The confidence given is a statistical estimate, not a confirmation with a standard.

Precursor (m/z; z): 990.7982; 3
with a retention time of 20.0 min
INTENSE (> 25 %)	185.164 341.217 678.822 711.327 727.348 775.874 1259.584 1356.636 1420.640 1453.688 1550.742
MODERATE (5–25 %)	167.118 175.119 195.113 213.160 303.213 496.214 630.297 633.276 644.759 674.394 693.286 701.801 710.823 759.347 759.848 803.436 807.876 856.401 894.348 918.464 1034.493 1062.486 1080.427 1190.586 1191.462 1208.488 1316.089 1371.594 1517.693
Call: VIQWC(+57.02)THHKDDPPPPEDDENKEKR
Chance of being right: 0.99
Modifications: carbamidomethylation on C5
Molecular formula: C127H192N38O43S
Monoisotopic mass: 2969.3726 Da
Precursor error: +0.1 ppm
Share of listed intensity explained: 89%
Backbone bonds with an ion: 13 of 23
Source protein: S-phase kinase-associated protein 1 (SKP1, P63208)
Location: 58-81
Species: Homo sapiens
Observed mass: 2969.373 Da
Peak assignments: 167.118: int. PP-CO, 175.119: y1, 185.164: a2, 195.113: int. PP, 213.160: b2, 303.213: y2, 341.217: b3, 496.214: int. HKDD, 630.297: y10^2, 674.394: y5, 678.822: y11^2, 710.823: b11^2, 711.327: b11^2 13C, 727.348: y12^2, 759.347: b12^2, 759.848: b12^2 13C, 775.874: y13^2, 803.436: y6, 807.876: b13^2, 856.401: b14^2, 918.464: y7, 1034.493: a8, 1062.486: b8, 1190.586: b9, 1259.584: y10, 1356.636: y11, 1420.640: b11, 1453.688: y12, 1517.693: b12, 1550.742: y13

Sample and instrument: This sample is of Homo sapiens origin. Sample details: clinical group: histologically normal; time: fetal; material: testis; extract: basic reversed-phase peptide fractionation; method: basic reversed-phase fractionation, LTQ Orbitrap Elite; fraction: 03. Enzyme used for proteolysis: trypsin. MS/MS fragmentation: HCD.